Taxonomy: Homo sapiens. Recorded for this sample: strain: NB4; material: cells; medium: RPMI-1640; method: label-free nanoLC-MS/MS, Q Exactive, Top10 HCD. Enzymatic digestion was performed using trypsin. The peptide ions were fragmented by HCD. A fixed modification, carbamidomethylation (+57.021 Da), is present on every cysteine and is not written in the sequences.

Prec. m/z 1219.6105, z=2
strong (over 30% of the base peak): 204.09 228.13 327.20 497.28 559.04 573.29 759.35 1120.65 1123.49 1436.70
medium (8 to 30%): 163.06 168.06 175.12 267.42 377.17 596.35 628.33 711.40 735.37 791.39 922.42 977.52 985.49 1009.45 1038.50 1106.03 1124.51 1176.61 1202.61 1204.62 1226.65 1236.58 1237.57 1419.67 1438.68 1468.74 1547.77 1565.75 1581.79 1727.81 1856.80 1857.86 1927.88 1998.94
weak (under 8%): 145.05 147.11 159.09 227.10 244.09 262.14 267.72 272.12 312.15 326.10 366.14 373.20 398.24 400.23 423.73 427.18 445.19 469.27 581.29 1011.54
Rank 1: INVLAAQ(deam)YQSLLNSYGEPVDDK
Confidence: confident, 99%
PTMs: deamidation on Q7
Calculated monoisotopic mass: 2437.2013 Da
Precursor mass error: +2.1 ppm
Share of listed intensity explained: 45%
Bonds covered: 15 of 21
Organism: Homo sapiens
Residues the ladder does not order: I1-N2, A6-Q7, Y8-Q9, S10-L11, G16-E17, P18-V19
Marked peaks: 147.11 -> y1 | 262.14 -> y2 | 377.17 -> y3 | 573.29 -> y5 | 759.35 -> y7 | 922.42 -> y8 | 1009.45 -> y9 | 1123.49 -> y10 | 1236.58 -> y11 | 1436.70 -> y13 | 1727.81 -> y15 | 1927.88 -> y17 | 1998.94 -> y18 | 228.13 -> b2 | 327.20 -> b3 | 711.40 -> b7 | 1419.67 -> y13-NH3 | 985.49 -> b9-NH3 | 227.10 -> int. EP | 272.12 -> int. AAQ(deam) | 312.15 -> int. PVD | 398.24 -> int. NVLA